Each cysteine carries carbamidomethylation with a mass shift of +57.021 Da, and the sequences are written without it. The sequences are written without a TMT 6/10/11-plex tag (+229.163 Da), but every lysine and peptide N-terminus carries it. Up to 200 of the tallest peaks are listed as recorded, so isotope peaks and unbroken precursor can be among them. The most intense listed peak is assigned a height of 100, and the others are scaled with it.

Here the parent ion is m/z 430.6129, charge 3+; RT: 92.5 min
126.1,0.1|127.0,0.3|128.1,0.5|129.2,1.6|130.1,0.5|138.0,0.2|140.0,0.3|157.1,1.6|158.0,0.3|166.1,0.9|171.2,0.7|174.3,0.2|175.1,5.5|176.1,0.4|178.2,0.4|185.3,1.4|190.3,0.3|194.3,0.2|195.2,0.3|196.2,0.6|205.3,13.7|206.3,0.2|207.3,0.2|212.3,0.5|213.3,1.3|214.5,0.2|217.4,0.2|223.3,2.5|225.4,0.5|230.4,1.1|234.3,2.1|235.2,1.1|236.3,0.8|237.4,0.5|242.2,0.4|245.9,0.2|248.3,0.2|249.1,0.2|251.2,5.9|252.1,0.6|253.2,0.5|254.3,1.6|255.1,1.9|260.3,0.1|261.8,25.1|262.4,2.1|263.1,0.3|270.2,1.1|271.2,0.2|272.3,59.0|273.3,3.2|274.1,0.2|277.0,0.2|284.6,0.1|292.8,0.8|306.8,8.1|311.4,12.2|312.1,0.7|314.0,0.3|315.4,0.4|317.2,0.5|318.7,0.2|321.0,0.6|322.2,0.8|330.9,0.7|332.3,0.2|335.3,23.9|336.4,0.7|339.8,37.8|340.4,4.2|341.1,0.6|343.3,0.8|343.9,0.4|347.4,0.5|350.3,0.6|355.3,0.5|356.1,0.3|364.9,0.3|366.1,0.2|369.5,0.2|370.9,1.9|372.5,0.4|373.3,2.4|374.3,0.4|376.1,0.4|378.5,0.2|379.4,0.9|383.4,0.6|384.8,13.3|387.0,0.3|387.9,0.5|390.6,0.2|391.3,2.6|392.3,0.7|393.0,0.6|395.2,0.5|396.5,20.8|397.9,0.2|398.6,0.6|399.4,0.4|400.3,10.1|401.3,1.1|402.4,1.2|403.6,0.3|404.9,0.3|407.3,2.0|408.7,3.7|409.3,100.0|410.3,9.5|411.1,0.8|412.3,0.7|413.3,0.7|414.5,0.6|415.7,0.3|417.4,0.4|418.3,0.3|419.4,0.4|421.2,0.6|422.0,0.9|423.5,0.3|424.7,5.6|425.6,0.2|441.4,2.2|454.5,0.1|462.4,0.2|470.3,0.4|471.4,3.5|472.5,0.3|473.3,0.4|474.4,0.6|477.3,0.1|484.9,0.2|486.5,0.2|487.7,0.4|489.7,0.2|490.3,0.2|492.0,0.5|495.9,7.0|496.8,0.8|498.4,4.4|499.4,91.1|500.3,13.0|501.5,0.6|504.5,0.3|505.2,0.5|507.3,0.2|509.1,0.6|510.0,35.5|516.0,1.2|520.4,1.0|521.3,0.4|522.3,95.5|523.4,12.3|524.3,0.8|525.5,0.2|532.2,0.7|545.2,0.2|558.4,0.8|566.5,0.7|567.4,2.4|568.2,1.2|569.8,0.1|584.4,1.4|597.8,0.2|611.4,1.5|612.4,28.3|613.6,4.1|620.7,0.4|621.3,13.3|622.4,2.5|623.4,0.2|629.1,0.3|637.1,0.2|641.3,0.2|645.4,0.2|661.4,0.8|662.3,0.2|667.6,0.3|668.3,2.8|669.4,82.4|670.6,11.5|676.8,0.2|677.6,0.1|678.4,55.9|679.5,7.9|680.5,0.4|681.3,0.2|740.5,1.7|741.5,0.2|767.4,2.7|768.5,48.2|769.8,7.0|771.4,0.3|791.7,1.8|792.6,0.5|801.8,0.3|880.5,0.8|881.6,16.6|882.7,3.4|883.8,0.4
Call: LGVIGVLHPR
Estimated confidence: confident
Other possibilities: nothing close
Formula: C57[13C]4H105N16[15N]O13 | Calculated monoisotopic mass: 1288.8182 Da | Backbone bonds with an ion: 8 of 9 | Protein match: phenylalanine--tRNA ligase (PAPYR_881, A0ABQ8UT16) | Organism: Paratrimastix pyriformis
Peak annotations:
ion	m/z
y1	175.1
y3^2+	205.3
y4^2+	261.8
y2	272.3
b4^2+	306.8
y5^2+	311.4
b5^2+	335.3
y6^2+	339.8
b6^2+	384.8
y3-H2O	391.3
y3-H2O iso1	392.3
y7^2+	396.5
b2	400.3
b2 iso1	401.3
y3	409.3
y3 iso1	410.3
b7^2+	441.4
a3	471.4
b3	499.4
b3 iso1	500.3
b8^2+	510.0
y4	522.3
y4 iso1	523.4
b4	612.4
b4 iso1	613.6
y5	621.3
y5 iso1	622.4
b5	669.4
b5 iso1	670.6
y6	678.4
y6 iso1	679.5
b6	768.5
b7	881.6
b7 iso1	882.7

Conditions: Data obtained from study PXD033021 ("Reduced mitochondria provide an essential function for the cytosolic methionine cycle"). Sample origin: Paratrimastix pyriformis. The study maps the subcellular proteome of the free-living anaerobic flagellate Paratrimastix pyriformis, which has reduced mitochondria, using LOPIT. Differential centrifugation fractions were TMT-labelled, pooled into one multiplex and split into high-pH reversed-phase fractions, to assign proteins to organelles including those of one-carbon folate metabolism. Sample details: material: cells; tmt channels: differential centrifugation subcellular fractions (LOPIT). The proteins underwent trypsin digestion. Peptides were fragmented with CID and the spectra were recorded on Orbitrap Fusion. Fragment masses are of low resolution, good to about 0.5 m/z.